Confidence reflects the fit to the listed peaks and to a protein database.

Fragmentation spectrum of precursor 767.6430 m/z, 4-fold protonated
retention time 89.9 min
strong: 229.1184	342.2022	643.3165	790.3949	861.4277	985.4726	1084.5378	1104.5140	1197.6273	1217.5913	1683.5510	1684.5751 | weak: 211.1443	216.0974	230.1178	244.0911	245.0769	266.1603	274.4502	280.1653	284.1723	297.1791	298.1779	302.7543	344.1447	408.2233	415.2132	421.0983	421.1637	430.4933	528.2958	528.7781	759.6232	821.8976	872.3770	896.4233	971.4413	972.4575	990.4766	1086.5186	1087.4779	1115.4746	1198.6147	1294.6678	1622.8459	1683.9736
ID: DLLVDEFITHELPLSQINEAFDLMHK
Estimated confidence: 90%
Mods: none; Formula: C139H215N33O43S; Precursor mass error: +1.8 ppm; Taxon: Drosophila melanogaster; Neutral mass: 3066.543 Da; Stretches of unproven order: D1-L2, V4-Q16, H25-K26
Peak identities: 211.1443: int. LP, 216.0974: int. SQ, 229.1184: b2, 244.0911: int. NE, 245.0769: int. DE, 266.1603: y2-H2O, 280.1653: int. PLS-H2O, 284.1723: y2, 298.1779: int. PLS, 342.2022: b3, 344.1447: int. VDE, 415.2132: y3, 528.2958: y4, 643.3165: y5, 790.3949: y6, 861.4277: y7, 972.4575: y8-H2O, 990.4766: y8, 1086.5186: y9-H2O, 1087.4779: y9-NH3, 1104.5140: y9, 1217.5913: y10

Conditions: The sample was taken from Drosophila melanogaster. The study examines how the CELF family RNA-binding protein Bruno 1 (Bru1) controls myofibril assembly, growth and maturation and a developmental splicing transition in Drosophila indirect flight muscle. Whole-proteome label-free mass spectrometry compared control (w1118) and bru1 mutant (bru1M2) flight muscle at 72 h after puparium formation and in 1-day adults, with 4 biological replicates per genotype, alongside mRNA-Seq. Sample conditions: material: flight muscle. Proteins were digested with trypsin. Acquisition details: instrument Q Exactive HF, fragmentation HCD.